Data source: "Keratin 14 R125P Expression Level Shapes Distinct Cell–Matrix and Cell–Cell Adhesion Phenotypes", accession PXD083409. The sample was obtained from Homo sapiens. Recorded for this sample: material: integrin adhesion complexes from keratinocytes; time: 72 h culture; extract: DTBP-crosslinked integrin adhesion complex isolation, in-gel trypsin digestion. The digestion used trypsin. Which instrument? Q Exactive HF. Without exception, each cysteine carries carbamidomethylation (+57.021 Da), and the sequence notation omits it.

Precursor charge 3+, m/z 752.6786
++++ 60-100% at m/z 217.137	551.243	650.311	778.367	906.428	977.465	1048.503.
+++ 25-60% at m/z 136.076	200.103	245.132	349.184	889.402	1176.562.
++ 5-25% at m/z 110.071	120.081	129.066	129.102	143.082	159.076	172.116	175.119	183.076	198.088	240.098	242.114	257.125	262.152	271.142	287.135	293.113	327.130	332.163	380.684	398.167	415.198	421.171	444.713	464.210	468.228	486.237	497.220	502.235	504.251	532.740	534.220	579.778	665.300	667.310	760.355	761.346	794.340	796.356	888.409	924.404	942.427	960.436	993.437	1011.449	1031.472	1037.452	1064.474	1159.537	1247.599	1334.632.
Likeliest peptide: M[Oxidation]LST[Dehydrated]AYEQSAQAAQQVSDSSR
Est. probability: 45%
Alternatives: M[Oxidation]LS[Dehydrated]TAYEQSAQAAQQVSDSSR (35%); M[Oxidation]LSTAYE[Dehydrated]QSAQAAQQVSDSSR (5%); something unlisted (15%)
The doubt is over which residue is modified.
Protein match: Laminin subunit beta-3 (LAMB3, Q13751)
Matched peaks (first sequence): immonium Y = 136.076; internal-AA = 143.082; internal-SA = 159.076; y1+ = 175.119; internal-AQ = 200.103; internal-ST[Dehydrated]A = 242.114; internal-QQ = 257.125; y2+ = 262.152; internal-AQA = 271.142; internal-QSA = 287.135; internal-YE = 293.113; y3+ = 349.184; y7-H2O++ = 380.684; internal-YEQ = 421.171; y8-H2O++ = 444.713; y4+ = 464.210; b5+ = 502.235; y5-NH3+ = 534.220; y5+ = 551.243; y11-H2O++ = 579.778; y6+ = 650.311; b6+ = 665.300; y7-H2O+ = 760.355; y7-NH3+ = 761.346; y7+ = 778.367; b7+ = 794.340; y8-NH3+ = 889.402; y8+ = 906.428; y9-NH3+ = 960.436; y9+ = 977.465; y10-NH3+ = 1031.472; y10+ = 1048.503; y11-NH3+ = 1159.537; y11+ = 1176.562; y12+ = 1247.599; y13+ = 1334.632